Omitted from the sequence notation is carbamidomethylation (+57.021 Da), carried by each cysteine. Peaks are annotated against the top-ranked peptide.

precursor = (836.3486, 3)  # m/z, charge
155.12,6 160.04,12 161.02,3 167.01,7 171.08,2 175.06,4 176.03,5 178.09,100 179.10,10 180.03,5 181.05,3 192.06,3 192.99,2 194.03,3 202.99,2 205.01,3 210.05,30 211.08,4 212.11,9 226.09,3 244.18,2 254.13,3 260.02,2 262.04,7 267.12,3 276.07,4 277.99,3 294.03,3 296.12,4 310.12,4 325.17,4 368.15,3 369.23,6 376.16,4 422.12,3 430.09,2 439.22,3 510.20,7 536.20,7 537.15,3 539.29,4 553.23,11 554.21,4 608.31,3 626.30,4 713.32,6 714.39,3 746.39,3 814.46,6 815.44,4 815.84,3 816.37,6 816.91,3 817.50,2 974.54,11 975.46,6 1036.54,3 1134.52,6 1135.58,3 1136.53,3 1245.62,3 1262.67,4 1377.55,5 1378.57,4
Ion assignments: 539.29: y4, 626.30: y5 +S, 713.32: y6 +S, 814.46: y7 +T, 1134.52: y9 +CC, 1262.67: y10 +Q, 1377.55: y11 +D, 815.84: y14²⁺ +PGV, 310.12: b2 +(carb)-HE, 439.22: b3 +E, 553.23: b4 +N, 1245.62: b11, 608.31: y5-H2O, 746.39: b6-NH3, 974.54: b8 or y8, 554.21: b4 M+1, 714.39: y6 M+1, 1135.58: y9 M+1, 1378.57: y11 M+1
Rank 1: (carb)-HEENPINPGVDQCCTSSYSNR, probability 90%
Calculated mass: 2506.0237 Da; Precursor error: +0.1 ppm; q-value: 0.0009; Order taken from the database: H1-E2, P5-N7, P8-V10, Y18-R21

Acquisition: Proteolysis was carried out with trypsin. The fragmentation method was HCD. Fragment tolerance: 0.5 m/z.